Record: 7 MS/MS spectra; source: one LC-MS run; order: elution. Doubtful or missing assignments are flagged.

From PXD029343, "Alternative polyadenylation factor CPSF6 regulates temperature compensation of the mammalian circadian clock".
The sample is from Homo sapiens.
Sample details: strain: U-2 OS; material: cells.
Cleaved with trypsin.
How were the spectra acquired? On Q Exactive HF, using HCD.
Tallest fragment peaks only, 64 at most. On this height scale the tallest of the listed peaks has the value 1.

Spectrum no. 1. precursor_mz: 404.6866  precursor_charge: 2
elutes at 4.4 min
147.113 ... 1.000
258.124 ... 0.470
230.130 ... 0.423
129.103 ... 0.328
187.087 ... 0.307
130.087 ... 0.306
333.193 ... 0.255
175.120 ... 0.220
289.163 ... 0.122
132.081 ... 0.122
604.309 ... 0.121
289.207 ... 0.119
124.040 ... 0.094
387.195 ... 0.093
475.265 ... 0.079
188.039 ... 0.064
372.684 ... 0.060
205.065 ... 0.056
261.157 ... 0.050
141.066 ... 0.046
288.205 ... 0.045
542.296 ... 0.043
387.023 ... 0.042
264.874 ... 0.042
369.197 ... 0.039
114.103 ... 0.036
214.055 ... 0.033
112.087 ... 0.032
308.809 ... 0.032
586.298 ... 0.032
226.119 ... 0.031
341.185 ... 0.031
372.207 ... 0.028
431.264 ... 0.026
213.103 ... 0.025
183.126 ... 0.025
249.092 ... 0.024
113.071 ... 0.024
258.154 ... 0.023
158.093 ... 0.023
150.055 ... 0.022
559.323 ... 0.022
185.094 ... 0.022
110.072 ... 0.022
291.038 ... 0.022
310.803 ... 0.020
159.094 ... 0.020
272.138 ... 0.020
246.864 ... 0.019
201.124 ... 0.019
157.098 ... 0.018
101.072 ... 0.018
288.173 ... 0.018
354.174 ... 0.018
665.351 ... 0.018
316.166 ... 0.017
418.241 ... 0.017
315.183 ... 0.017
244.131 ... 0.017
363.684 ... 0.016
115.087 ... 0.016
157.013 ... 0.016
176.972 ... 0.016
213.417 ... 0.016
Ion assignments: 112.087 R-NH3 immonium | 141.066 b2-CH4SO | 158.093 y1-NH3 | 175.120 y1 | 205.065 b2 | 372.684 p-CH4SO^2 | 418.241 y4 | 475.265 y5 | 586.298 y6-H2O | 604.309 y6
Likeliest peptide: GM[Oxidation]EGTAAR
Assignment confidence: high

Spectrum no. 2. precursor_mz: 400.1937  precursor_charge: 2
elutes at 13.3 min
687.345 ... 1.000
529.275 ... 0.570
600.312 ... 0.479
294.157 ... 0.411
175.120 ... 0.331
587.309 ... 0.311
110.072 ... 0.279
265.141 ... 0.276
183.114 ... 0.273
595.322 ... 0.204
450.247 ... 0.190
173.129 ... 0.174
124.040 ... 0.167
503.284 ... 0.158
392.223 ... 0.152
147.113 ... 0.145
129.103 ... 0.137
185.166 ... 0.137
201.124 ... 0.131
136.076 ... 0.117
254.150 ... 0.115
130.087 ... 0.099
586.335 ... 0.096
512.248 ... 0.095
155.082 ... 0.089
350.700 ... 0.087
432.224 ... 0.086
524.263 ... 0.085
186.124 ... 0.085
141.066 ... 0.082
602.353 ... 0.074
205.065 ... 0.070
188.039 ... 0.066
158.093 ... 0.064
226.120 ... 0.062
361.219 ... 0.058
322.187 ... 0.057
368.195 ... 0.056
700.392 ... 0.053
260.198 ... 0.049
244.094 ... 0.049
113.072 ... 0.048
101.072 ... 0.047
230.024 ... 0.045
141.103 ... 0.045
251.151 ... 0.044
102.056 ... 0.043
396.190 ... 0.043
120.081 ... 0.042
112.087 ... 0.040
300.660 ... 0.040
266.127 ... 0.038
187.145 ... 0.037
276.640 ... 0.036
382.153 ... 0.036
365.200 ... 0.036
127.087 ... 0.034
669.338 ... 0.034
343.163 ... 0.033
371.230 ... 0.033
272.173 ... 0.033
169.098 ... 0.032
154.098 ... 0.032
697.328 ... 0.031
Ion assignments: 112.087 R-NH3 immonium | 136.076 Y immonium | 141.066 b2-CH4SO | 158.093 y1-NH3 | 175.120 y1 | 205.065 b2 | 361.219 y3 | 368.195 p-CH4SO^2 | 595.322 y5
Likeliest peptide: GM[Oxidation]AYSVR
Assignment confidence: moderate

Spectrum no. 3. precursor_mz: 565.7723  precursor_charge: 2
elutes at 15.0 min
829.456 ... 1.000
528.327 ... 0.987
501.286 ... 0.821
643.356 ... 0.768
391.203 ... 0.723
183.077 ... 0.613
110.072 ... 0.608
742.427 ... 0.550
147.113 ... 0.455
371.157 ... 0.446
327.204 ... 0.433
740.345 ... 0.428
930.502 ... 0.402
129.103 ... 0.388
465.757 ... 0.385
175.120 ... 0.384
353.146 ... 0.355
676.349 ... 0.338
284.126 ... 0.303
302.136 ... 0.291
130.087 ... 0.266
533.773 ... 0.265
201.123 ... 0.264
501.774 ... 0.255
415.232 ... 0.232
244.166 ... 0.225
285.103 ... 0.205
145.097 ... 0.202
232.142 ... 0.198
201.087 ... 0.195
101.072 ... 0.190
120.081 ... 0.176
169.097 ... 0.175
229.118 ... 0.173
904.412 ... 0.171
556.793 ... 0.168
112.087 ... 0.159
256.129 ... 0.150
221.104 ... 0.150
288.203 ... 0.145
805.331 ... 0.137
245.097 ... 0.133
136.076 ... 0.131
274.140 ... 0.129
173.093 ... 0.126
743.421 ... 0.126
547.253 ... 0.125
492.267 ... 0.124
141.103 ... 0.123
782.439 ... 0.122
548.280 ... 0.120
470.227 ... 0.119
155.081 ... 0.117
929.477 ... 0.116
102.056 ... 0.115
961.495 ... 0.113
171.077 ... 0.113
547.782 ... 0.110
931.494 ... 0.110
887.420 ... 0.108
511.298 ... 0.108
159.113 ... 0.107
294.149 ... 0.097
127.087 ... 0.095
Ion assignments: 101.072 Q immonium | 110.072 H immonium | 129.103 y1-H2O | 130.087 y1-NH3 | 147.113 y1 | 221.104 b2-CH4SO | 285.103 b2 | 294.149 y2 | 327.204 y3-CH4SO | 391.203 y3 | 533.773 p-CH4SO^2 | 676.349 b6-CH4SO | 740.345 b6 | 782.439 y7-CH4SO | 929.477 y8-CH4SO
Likeliest peptide: HM[Oxidation]LQVDPM[Oxidation]K
Assignment confidence: very high

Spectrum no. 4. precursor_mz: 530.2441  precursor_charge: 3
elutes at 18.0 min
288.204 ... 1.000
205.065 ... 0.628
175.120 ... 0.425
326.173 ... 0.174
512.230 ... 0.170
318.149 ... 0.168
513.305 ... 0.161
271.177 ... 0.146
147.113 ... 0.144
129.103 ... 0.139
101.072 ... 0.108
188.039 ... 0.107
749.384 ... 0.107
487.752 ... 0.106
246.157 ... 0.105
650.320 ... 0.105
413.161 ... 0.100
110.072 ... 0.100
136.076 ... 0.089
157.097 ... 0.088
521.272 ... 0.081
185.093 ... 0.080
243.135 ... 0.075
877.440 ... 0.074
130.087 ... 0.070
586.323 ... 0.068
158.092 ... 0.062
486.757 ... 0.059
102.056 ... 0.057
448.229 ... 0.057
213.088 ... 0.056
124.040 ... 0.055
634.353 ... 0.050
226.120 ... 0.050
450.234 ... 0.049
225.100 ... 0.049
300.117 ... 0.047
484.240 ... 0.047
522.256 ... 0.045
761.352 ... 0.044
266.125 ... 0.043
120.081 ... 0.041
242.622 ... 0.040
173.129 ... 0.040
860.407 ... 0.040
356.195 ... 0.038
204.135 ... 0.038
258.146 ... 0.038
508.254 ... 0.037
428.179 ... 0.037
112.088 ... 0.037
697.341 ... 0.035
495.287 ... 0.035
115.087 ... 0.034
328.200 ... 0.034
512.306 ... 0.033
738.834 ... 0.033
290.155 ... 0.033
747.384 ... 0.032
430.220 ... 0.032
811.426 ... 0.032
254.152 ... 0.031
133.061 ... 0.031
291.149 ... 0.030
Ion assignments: 101.072 a2 | 110.072 H immonium | 129.103 y1-H2O | 130.087 y1-NH3 | 147.113 y1 | 266.125 b3 | 413.161 b4 | 448.229 b5-CH4SO | 512.230 b5 | 586.323 y6-CH4SO | 650.320 y6 | 761.352 y7-NH3
Likeliest peptide: AGHM[Oxidation]VPSDQGDM[Oxidation]ALK
Assignment confidence: high

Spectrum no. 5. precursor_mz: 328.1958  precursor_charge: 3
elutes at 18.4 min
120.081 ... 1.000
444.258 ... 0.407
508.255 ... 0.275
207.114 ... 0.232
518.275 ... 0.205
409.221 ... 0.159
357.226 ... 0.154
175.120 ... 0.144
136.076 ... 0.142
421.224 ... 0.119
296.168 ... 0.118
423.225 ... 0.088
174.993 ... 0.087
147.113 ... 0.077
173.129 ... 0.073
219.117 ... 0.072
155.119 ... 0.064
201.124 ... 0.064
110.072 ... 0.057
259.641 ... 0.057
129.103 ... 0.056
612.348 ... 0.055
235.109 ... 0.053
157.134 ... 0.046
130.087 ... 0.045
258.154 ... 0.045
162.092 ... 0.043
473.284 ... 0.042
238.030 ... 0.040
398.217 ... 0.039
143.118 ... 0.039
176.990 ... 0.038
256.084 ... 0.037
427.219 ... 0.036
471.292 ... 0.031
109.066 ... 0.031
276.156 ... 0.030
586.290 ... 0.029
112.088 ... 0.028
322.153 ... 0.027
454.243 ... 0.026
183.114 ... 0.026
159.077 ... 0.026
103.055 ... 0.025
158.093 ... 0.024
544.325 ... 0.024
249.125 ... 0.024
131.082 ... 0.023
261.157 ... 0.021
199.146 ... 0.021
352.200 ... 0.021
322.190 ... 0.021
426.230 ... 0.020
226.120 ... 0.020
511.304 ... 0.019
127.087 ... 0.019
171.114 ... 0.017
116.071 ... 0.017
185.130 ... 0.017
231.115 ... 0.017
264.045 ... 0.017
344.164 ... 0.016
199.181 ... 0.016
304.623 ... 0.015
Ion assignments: 110.072 H immonium | 129.103 y1-H2O | 130.087 y1-NH3 | 131.082 y2^2 | 143.118 a2 | 147.113 y1 | 171.114 b2 | 261.157 y2 | 322.190 p-H2O^3 | 398.217 y3 | 511.304 y4 | 612.348 y5
Likeliest peptide: VASLTLHNK
Assignment confidence: high

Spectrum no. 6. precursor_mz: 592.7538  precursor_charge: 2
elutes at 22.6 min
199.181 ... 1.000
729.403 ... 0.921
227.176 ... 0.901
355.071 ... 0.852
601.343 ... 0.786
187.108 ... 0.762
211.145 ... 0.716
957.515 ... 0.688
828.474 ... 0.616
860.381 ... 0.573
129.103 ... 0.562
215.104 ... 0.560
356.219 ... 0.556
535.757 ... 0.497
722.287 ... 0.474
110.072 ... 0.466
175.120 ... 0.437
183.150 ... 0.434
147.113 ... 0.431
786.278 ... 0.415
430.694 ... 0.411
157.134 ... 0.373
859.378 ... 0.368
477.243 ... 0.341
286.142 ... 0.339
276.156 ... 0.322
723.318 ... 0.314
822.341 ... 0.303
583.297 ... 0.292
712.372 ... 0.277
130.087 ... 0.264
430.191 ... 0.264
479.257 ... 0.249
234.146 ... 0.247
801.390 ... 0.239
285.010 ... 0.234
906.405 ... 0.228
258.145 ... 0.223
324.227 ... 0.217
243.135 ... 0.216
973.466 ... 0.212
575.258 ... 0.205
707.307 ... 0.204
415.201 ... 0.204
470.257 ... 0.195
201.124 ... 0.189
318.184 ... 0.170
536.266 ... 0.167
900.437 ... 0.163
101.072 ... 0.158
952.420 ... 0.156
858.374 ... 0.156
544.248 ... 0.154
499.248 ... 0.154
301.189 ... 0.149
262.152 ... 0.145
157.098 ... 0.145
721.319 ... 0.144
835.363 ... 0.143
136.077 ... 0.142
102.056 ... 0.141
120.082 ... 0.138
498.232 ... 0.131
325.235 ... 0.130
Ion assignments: 175.120 y1 | 187.108 a2 | 215.104 b2 | 258.145 a3 | 262.152 y2 | 286.142 b3 | 786.278 y6 | 835.363 y7-CH4SO | 906.405 y8-CH4SO
Likeliest peptide: DVAIDM[Oxidation]M[Oxidation]DSR
Assignment confidence: high
Likely also present: LLEVQGSRPGK, 2+, precursor 592.35. Ions: 147.113 y1 | 227.176 b2 | 301.189 y3 | 356.219 b3 | 601.343 y6 | 729.403 y7 | 828.474 y8 | 957.515 y9

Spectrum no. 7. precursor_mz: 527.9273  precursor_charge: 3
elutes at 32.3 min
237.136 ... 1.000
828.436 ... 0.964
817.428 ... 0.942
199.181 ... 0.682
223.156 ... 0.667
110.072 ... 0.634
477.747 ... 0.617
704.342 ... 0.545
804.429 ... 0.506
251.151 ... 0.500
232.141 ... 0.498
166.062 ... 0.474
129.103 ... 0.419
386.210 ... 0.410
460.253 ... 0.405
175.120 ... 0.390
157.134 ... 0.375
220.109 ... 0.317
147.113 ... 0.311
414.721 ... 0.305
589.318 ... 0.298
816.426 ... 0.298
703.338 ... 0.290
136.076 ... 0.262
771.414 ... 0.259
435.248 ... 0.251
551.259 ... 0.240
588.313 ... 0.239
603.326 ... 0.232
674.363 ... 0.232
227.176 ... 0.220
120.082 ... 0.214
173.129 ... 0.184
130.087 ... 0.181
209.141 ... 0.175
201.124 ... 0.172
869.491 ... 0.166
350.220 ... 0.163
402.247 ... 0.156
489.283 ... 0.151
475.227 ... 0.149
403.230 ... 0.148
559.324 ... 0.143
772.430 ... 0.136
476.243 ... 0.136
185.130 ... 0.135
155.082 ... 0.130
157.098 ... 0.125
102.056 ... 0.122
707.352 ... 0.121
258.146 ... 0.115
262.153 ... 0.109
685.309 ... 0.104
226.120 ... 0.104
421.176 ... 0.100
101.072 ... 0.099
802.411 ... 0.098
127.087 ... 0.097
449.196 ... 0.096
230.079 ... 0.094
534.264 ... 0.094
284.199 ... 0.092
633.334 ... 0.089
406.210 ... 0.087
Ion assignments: 101.072 Q immonium | 102.056 E immonium | 129.103 y1-H2O | 130.087 y1-NH3 | 147.113 y1 | 173.129 a2 | 201.124 b2 | 258.146 y2-NH3 | 386.210 y3-NH3 | 403.230 y3 | 460.253 y4 | 475.227 y8^2 | 534.264 b5 | 559.324 y5 | 633.334 b6 | 802.411 y7
Likeliest peptide: ISSM[Oxidation]VVM[Oxidation]ENVGQQK
Assignment confidence: high